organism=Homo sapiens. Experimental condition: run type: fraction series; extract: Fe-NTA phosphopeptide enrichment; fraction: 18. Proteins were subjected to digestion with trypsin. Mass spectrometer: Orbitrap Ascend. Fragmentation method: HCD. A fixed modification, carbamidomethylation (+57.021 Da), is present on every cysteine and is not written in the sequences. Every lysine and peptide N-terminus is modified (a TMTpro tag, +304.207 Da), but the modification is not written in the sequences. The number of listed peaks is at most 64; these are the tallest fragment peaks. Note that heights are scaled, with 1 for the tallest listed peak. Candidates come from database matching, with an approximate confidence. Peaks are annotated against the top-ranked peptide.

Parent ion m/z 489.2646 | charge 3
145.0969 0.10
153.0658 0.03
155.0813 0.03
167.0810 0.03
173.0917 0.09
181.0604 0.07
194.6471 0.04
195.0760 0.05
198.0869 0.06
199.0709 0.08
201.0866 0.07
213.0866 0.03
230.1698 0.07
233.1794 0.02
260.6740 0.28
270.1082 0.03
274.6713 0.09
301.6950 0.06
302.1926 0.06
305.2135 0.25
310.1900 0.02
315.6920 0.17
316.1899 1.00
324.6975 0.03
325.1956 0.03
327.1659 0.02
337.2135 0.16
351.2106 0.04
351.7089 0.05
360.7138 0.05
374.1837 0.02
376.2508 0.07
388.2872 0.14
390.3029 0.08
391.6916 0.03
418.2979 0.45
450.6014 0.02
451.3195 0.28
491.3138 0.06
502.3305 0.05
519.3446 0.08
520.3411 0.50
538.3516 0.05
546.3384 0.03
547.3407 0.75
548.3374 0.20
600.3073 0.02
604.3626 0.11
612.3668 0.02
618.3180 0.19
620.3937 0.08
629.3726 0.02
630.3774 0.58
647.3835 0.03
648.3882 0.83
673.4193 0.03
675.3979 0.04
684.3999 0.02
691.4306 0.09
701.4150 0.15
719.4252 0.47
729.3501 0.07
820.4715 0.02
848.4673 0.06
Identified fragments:
y1	451.32
y2	618.32
y3²⁺	374.18
b1	418.30
b2	547.34
b3	648.39
b4	719.43
b5	848.47
y2-H3PO4	520.34
y2-H2O	600.31
y2-H3PO4²⁺	260.67
y3-H2O	729.35
y3-H3PO4²⁺	325.20
y4-H3PO4²⁺	360.71
b3-H2O	630.38
b4-H2O	701.42
a1	390.30
a2	519.34
a3	620.39
a4	691.43
a5	820.47
int TA-CO	145.10
int TA-H2O	155.08
int TA	173.09
int AE	201.09
cleaved tag	305.21
Matches:
- LETAES(+79.97)K (confident)
Theoretical neutral mass: 1464.7722 Da
Cleavages seen: 6 of 6
Protein: Serine/arginine repetitive matrix protein 2 (SRRM2, Q9UQ35)
Position in protein: 1159-1165
Species: Homo sapiens
Observed mass: 1464.772 Da
Residues whose order the peaks leave open: none